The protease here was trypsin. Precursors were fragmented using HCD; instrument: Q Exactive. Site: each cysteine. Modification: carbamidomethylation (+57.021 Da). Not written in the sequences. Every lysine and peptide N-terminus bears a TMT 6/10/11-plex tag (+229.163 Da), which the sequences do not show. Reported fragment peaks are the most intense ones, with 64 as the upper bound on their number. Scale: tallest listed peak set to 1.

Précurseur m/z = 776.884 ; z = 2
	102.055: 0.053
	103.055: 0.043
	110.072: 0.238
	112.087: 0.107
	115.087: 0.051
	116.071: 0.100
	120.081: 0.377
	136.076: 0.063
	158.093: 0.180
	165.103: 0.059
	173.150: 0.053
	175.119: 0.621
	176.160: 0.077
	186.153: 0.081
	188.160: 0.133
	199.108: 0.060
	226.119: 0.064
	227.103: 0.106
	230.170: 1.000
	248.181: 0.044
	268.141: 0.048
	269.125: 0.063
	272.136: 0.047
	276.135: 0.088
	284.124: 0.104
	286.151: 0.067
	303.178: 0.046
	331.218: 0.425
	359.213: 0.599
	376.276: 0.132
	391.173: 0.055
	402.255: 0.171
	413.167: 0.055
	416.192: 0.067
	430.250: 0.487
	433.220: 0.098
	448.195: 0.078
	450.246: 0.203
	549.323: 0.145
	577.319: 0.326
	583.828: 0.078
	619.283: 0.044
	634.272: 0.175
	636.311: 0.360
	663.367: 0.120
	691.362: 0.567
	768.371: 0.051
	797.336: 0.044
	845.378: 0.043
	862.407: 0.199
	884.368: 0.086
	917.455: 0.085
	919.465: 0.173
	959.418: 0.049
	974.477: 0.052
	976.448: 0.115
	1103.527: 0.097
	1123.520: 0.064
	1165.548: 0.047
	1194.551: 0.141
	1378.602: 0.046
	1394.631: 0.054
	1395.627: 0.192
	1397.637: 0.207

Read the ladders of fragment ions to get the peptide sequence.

Converting the precursor at m/z 776.884 (2+) to neutral mass gives 1551.753 Da.

y-ion ladder, read starting at the C-terminus, from H2O plus a proton (19.018):
y1 175.119: +156.101 = R
y2 303.178: +128.059 = Q
y3 450.246: +147.068 = F
y? 636.311: +186.065 = a gap that fits W, or A + D, or E + G (order open)
y? 862.407: +226.096 = a gap that fits E + P (order open)
y? 976.448: +114.041 = N
y? 1123.520: +147.072 = F
y? 1194.551: +71.031 = A
Beyond the last y ion, up to the whole peptide (MH+): 358.21 = maybe E, after taking off the terminal +229.16

From a start of one proton (1.007), the b ions read from the N-terminal end:
b1 359.213: +358.206 = maybe E, after taking off the terminal +229.16
b2 430.250: +71.037 = A
b3 577.319: +147.069 = F
b4 691.362: +114.043 = N
b6 917.455: +226.093 = a gap that fits E + P (order open)
b7 974.477: +57.022 = G
b8 1103.527: +129.050 = E
Whole peptide (MH+, less water) minus the last b ion: 431.22 = a gap, left open

Combined: [gap 358.206]AFN[gap 226.093]GEFQR. These steps give only the mass of each gap.

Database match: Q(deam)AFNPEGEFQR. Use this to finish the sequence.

358.206: (tmt)-Q(deam), 358.206 by calculation
226.093: PE, 226.095 by calculation
The whole peptide comes to 1551.752 Da, against 1551.753 measured.

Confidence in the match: 99%
Interpreted peaks:
immonium E: 102.055
immonium R-NH3: 112.087
immonium F: 120.081
y1-NH3+: 158.093
y1+: 175.119
PE-CO internal: 199.108
PE internal: 227.103
whole tag: 230.170
FQ internal: 276.135
PEG internal: 284.124
y2-NH3+: 286.151
y2+: 303.178
a1+: 331.218
b1+: 359.213
a2+: 402.255
PEGE internal: 413.167
b2+: 430.250
y3-NH3+: 433.220
y3+: 450.246
a3+: 549.323
b3+: 577.319
y5-NH3+: 619.283
y5+: 636.311
a4+: 663.367
b4+: 691.362
parent-NH3++: 768.371
y7-NH3+: 845.378
y7+: 862.407
b6+: 917.455
y8-NH3+: 959.418
b7+: 974.477
y8+: 976.448
b8+: 1103.527
y9+: 1123.520
y10+: 1194.551